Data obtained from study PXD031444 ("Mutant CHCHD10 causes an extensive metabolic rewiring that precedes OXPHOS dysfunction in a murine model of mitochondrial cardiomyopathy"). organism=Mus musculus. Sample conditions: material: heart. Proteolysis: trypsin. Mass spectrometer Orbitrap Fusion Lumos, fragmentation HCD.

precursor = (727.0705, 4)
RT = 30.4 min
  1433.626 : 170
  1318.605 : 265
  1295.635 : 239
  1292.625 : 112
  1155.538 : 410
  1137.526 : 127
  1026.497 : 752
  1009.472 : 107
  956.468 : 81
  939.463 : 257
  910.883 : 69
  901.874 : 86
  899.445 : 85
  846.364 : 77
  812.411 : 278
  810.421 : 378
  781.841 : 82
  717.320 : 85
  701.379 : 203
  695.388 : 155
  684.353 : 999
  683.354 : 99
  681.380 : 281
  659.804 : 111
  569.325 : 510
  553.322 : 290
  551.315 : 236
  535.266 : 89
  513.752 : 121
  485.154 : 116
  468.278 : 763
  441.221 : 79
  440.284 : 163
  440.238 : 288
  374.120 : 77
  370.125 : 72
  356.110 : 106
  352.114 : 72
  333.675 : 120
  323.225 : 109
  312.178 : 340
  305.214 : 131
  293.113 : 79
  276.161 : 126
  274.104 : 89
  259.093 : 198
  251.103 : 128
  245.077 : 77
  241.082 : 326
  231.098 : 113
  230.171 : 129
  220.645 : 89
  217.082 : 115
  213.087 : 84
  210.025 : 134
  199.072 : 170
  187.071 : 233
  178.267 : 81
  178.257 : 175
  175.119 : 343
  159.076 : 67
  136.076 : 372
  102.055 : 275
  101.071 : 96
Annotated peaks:
m/z 101.07: immonium Q
m/z 102.06: immonium E
m/z 136.08: immonium Y
m/z 159.08: int. GE-CO
m/z 175.12: y1+
m/z 187.07: int. GE
m/z 199.07: int. TD-H2O
m/z 217.08: int. TD
m/z 231.10: int. EE-CO
m/z 241.08: int. EE-H2O
m/z 245.08: int. ED
m/z 259.09: int. EE
m/z 274.10: int. SGE
m/z 293.11: int. YE
m/z 305.21: cleaved tag
m/z 312.18: y2+
m/z 356.11: int. EED-H2O
m/z 374.12: int. EED
m/z 440.24: y3+
m/z 440.28: a1+
m/z 468.28: b1+
m/z 513.75: y8++
m/z 551.32: b2-H2O+
m/z 553.32: y4+
m/z 569.33: b2+
m/z 659.80: y10++
m/z 681.38: y5+
m/z 684.35: b3+
m/z 717.32: y11++
m/z 781.84: y12++
m/z 810.42: y6+
m/z 812.41: b4+
m/z 846.36: y13++
m/z 899.45: b5+
m/z 901.87: y14-H2O++
m/z 910.88: y14++
m/z 939.46: y7+
m/z 956.47: b6+
m/z 1009.47: y8-NH3+
m/z 1026.50: y8+
m/z 1137.53: y9-H2O+
m/z 1155.54: y9+
m/z 1318.61: y10+
m/z 1433.63: y11+
Rank 1: [+304.2071]-YTDQSGEEEEDYESEEQLQHR
ID confidence: 0.99
Modified residues: a TMTpro tag on the N-terminus | Molecular formula: C114[13C]7H178N30[15N]2O51 | Precursor error: +1.2 ppm | Matched intensity: 81% | Cleavages seen: 20 of 20 | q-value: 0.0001 | Observed mass: 2904.253 Da | Residues whose order the peaks leave open: none